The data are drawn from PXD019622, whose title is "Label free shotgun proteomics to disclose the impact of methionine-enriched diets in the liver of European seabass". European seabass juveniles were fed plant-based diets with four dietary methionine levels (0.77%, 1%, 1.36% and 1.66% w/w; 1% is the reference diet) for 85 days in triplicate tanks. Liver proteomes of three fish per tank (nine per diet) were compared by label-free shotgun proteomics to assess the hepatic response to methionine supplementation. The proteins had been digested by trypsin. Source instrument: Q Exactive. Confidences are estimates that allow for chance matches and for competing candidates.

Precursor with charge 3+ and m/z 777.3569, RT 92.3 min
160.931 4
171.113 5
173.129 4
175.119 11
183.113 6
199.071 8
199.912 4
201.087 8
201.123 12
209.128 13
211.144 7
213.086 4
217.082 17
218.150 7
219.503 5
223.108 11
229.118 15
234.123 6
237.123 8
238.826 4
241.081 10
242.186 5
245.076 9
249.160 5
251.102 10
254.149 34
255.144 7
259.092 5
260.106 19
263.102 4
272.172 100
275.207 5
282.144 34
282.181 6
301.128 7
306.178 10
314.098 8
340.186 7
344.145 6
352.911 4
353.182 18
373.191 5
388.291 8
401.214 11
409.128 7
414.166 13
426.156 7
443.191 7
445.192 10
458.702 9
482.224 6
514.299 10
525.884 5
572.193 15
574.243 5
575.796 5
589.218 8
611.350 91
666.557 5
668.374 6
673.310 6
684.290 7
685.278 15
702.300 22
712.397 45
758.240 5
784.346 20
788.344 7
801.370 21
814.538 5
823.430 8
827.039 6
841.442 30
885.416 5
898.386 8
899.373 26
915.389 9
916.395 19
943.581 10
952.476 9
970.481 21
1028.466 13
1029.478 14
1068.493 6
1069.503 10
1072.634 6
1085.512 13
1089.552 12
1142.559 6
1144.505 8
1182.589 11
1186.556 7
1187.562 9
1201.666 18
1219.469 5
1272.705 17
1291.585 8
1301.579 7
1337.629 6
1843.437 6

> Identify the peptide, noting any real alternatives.
QC[+57.0215]HYLVDLDTDEETPLEPR
Confidence: confident

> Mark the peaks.
ion	m/z
y1+	175.119
y2+	272.172
y3+	401.214
y4+	514.299
y5+	611.350
y5++	306.178
y6+	712.397
y7+	841.442
y8+	970.481
y9+	1085.512
y10+	1186.556
y11+	1301.579
b3+	426.156
b4+	589.218
b5+	702.300
b6+	801.370
b7+	916.395
b7++	458.702
b8+	1029.478
b9+	1144.505
y2-NH3+	255.144
y7-H2O+	823.430
y8-H2O+	952.476
y9-NH3+	1068.493
b3-NH3+	409.128
b4-NH3+	572.193
b5-H2O+	684.290
b5-NH3+	685.278
b6-NH3+	784.346
b7-H2O+	898.386
b7-NH3+	899.373
int(DT-H2O)	199.071
int(DL-CO)	201.123
int(PL)	211.144
int(DT)	217.082
int(DL)	229.118
int(EE-H2O)	241.081
int(DE)	245.076
int(EE)	259.092
int(HY)	301.128
int(PLE)	340.186
int(DLD)	344.145
int(DLDT)	445.192
int(C[+57.0215]HYL)	574.243
y10+ iso1	1187.562